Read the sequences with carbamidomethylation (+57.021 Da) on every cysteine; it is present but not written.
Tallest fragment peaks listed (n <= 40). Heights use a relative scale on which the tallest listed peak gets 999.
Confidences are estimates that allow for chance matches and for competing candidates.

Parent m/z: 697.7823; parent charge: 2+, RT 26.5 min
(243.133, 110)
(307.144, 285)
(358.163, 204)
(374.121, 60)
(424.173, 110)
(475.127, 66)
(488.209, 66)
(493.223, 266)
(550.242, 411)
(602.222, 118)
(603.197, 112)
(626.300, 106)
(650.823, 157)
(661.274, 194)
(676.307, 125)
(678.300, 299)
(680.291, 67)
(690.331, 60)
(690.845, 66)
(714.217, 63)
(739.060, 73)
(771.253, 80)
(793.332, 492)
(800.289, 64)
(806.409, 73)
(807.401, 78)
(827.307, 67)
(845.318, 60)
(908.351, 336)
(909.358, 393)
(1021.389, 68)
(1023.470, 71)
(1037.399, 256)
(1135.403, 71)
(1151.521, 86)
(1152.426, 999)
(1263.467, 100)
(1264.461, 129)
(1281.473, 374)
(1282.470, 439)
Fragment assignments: y2 +CK (307.144), y3 +W (493.223), y4 +G (550.242), y5 +Q (678.300), y6 +D (793.332), y7 +D (908.351), y8 +E (1037.399), y9 +D (1152.426), y10 +E (1281.473), b2 +LE (243.133), b3 +D (358.163), b5 +ED (602.222), b7 +DQ (845.318), y5-NH3 (661.274), y9-NH3 (1135.403), y10-H2O (1263.467), y10-NH3 (1264.461), b7-H2O (827.307), int. EDE (374.121), int. DEDD (475.127), y10 isotope (1282.470)
Top hit: LEDEDDQGWCK
Certainty: very high, 99%
PTMs: only the fixed ones
Monoisotopic mass: 1393.5456 Da
Mass error: +3.2 ppm
Explained intensity: 74%
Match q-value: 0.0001
Neutral mass: 1393.550 Da

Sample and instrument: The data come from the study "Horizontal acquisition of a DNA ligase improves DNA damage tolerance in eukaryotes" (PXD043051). Sampled organism(s): Adineta vaga. The sample: material: whole animal soluble protein extract. Protease used: trypsin. The instrument used was timsTOF Pro.